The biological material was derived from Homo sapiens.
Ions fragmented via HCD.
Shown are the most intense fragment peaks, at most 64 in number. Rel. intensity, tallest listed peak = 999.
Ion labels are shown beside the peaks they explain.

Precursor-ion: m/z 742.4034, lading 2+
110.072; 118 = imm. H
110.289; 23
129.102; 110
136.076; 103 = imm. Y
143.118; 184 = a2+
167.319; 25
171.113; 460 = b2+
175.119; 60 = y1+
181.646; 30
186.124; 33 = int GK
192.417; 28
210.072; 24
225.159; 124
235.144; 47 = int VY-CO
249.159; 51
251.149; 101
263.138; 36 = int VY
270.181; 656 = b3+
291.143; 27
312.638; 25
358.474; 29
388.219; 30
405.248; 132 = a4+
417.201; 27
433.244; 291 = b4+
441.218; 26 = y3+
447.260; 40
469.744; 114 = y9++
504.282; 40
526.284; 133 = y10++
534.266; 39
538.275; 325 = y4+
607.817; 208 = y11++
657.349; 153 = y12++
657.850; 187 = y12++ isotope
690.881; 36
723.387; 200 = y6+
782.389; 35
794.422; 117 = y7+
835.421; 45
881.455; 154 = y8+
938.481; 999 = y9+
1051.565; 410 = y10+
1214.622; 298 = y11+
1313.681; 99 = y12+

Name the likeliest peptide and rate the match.
  AVVYIGSAGKPHER, 99%

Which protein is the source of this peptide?
Probable ATP-dependent RNA helicase DDX23 (DDX23, Q9BUQ8), residues 625 to 638.

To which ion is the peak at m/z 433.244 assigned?
The ion b4+ gives the peak at m/z 433.244; it corresponds to the first 4 residues (AVVY), charge 1+.